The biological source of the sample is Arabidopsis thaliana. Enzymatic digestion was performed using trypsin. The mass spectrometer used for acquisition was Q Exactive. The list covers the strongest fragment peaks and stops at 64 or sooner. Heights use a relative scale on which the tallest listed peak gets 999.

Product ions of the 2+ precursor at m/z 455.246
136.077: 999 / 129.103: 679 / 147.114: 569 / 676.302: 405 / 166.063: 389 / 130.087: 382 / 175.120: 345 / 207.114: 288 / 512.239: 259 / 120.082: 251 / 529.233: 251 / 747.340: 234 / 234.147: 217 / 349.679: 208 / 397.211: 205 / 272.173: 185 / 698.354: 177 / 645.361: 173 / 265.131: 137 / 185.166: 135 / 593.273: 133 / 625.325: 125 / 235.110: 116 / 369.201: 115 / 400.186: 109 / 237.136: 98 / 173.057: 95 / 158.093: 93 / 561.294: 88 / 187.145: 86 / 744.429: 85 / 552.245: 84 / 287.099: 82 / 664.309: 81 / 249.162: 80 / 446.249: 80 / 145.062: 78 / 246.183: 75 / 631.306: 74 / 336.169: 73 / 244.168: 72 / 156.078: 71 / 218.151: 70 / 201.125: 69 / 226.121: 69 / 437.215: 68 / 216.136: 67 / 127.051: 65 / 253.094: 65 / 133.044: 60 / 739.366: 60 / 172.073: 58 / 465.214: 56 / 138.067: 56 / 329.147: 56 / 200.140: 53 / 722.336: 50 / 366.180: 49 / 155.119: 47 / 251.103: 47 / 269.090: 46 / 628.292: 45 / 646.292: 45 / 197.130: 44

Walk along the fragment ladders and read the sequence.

For the precursor at m/z 455.246 in charge state 2+, the neutral mass is 908.477 Da.

y ladder, starting at 19.018 for water plus a proton, read from the C-terminus:
y1 147.114: +128.096 = K
y2 246.183: +99.069 = V
y ion 645.361: +399.178 = residues left unassigned
y ion 744.429: +99.068 = V
Last y ion to whole peptide (MH+): 165.06 = H with the terminal +27.99

b ladder from the N-terminus, baseline proton = 1.007:
b1 166.063: +165.056 = H with the terminal +27.99
b2 265.131: +99.068 = V
b3 336.169: +71.038 = A
b4 465.214: +129.045 = E
b5 593.273: +128.059 = Q
b6 664.309: +71.036 = A
End of the b ladder to MH+ - H2O: 227.17 = a mass that would fit K + V

The assignment is [Formyl]-HVAEQAVK, and calculation gives its mass as 908.472 Da.

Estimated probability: 85%
Annotation:
129.103 y1-H2O
130.087 y1-NH3
138.067 a1
147.114 y1
166.063 b1
237.136 a2
246.183 y2
265.131 b2
329.147 internal-AEQ
336.169 b3
400.186 internal-AEQA
437.215 a4
465.214 b4
593.273 b5
645.361 y6
664.309 b6
744.429 y7